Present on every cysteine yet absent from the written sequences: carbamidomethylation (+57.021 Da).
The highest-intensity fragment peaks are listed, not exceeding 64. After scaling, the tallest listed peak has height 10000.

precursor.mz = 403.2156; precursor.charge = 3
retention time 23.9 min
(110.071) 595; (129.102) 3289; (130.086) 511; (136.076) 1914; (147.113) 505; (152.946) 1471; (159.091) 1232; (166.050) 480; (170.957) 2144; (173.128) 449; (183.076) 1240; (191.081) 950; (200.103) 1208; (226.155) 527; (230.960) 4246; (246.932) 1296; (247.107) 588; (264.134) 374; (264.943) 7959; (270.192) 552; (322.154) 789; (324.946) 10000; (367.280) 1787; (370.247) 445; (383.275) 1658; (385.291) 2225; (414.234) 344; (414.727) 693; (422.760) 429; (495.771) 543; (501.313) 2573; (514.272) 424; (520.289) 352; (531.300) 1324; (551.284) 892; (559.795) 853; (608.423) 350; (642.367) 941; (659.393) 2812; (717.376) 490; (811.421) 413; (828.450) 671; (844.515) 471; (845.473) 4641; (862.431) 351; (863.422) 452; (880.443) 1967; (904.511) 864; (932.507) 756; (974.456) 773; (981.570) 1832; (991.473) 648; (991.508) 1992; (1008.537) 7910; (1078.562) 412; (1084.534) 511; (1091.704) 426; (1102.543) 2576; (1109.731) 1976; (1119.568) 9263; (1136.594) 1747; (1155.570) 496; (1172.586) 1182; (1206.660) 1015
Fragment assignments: [(147.11, "y(1) +K"), (531.30, "y(4) +RNN"), (659.39, "y(5) +K"), (845.47, "y(6) +W"), (1008.54, "y(7) +Y"), (1136.59, "y(8) +Q"), (200.10, "b(2) +AQ"), (129.10, "y(1)-H2O"), (130.09, "y(1)-NH3"), (514.27, "y(4)-NH3"), (642.37, "y(5)-NH3"), (828.45, "y(6)-NH3"), (414.73, "y(6)-NH3^2"), (991.51, "y(7)-NH3"), (1119.57, "y(8)-NH3"), (183.08, "b(2)-NH3"), (136.08, "Y immonium"), (159.09, "W immonium")]
Putative IDs: {"AQYWKRNNK": "firm, 99%"}
Elemental formula: C54H82N18O14; Calculated mass: 1206.6258 Da; Precursor error: -0.7 ppm; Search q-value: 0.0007; Protein: GPN-loop GTPase 1 (GPN1, Q9HCN4); Residues: 366-374; Organism: Homo sapiens

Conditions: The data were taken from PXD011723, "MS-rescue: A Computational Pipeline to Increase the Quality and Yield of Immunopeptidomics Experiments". organism=Homo sapiens. Immunopeptidomics of the Jurkat T-cell leukemia line, in which HLA class I peptides were isolated after cell lysis with different detergents at concentrations above or below their critical micelle concentration. The data serve to test a computational pipeline that refines peptide-spectrum assignment using the HLA allele binding specificities of the cell line. The peptides went into the measurement without being digested by a protease. The instrument in this experiment was Orbitrap Fusion Lumos.